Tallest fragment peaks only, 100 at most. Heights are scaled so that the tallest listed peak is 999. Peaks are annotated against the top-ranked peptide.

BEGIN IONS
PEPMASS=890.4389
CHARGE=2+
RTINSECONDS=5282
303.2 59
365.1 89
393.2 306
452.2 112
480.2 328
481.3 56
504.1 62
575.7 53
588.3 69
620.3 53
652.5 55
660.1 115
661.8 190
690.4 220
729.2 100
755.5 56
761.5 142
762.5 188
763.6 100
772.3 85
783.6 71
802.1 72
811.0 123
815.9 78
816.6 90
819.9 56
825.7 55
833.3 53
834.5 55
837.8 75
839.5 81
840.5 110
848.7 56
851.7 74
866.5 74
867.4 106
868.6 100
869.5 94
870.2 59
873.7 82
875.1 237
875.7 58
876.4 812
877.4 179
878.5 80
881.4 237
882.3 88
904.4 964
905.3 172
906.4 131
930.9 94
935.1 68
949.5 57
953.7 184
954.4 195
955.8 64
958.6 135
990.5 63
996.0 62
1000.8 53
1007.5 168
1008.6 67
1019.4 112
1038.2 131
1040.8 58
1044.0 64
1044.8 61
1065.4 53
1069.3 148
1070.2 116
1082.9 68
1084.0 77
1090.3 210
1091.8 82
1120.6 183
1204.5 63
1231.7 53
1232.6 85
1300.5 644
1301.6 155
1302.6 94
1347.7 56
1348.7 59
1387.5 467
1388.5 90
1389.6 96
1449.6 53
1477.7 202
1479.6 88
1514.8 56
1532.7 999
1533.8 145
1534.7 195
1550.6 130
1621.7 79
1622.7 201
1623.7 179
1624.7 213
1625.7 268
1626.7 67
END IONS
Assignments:
y3 +AGR 303.2
y7 904.4
y8 +D 1019.4
y9 +A 1090.3
y11 +PI 1300.5
y12 +S 1387.5
b1 +[TMT6plex]-Y 393.2
b2 +S 480.2
b4 +PI 690.4
b5 +A 761.5
b6 +D 876.4
b7 +M 1007.5
b8 +L 1120.6
b9 +C[Nethylmaleimide] 1348.7
b10 +E 1477.7
b7-NH3 990.5
a1 365.1
a2 452.2
prec-H2O++ 881.4
b2 isotope 481.3
b6 isotope 877.4
y7 isotope 905.3
b7 isotope 1008.6
y11 isotope 1301.6
y12 isotope 1388.5
Peptide: [TMT6plex]-YSPIADMLC[Nethylmaleimide]EAGR
Estimated confidence: very high
Modifications: a TMT 6/10/11-plex tag on the N-terminus and N-ethylmaleimide on C9
Elemental formula: C74[13C]4H123N18[15N]O24S2
Mass error: +5.5 ppm
Cleavages seen: 9 of 12
Residues whose order the peaks leave open: P3-I4, A11-R13

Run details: Species sampled: Mus musculus. The protease used was trypsin. Fragmentation was carried out by CID, with LTQ Orbitrap Velos as the instrument. Low-resolution MS/MS; allow 0.5 m/z on fragment masses.